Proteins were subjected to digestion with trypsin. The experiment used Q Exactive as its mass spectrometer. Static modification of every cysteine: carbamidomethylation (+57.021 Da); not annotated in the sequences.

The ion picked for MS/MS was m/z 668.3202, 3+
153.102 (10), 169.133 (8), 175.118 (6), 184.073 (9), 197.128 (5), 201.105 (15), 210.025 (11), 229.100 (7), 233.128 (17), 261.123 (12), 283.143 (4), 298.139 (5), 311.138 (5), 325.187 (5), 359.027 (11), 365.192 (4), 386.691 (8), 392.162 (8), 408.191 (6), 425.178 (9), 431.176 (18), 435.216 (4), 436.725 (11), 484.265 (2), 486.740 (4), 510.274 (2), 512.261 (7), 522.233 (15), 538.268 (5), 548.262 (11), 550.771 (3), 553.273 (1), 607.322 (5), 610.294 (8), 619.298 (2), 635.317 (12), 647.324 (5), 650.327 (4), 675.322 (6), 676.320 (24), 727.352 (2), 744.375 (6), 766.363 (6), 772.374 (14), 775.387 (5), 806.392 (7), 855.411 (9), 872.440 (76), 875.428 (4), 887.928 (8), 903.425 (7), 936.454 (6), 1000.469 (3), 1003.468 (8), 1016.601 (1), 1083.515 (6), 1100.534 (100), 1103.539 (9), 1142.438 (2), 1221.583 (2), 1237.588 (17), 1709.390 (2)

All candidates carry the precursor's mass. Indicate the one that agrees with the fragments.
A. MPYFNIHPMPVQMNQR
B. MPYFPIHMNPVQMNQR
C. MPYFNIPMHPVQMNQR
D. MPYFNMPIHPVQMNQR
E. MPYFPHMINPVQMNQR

Option A. Count the b and y ions that match: 19 for A, 11 for B, 14 for C, 11 for D and 11 for E.

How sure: 0.99
What each peak is: 169.133 [int PV-CO], 175.118 [y1], 197.128 [int PV], 201.105 [a2], 229.100 [b2], 233.128 [int PY-CO], 261.123 [int PY], 283.143 [int YF-CO], 311.138 [int YF], 325.187 [int PVQ], 365.192 [int NIH], 392.162 [b3], 408.191 [int PYF], 425.178 [int YFN], 436.725 [y7^2], 512.261 [int FNIH], 522.233 [int PYFN], 538.268 [int YFNI], 548.262 [y4], 550.771 [y9^2], 619.298 [y10^2], 635.317 [int PYFNI], 676.320 [y5], 766.363 [b6], 772.374 [int PYFNIH], 775.387 [y6], 806.392 [y13^2], 855.411 [y7-NH3], 872.440 [y7], 875.428 [a7], 887.928 [y14^2], 903.425 [b7], 936.454 [y15^2], 1000.469 [b8], 1003.468 [y8], 1083.515 [y9-NH3], 1100.534 [y9], 1237.588 [y10]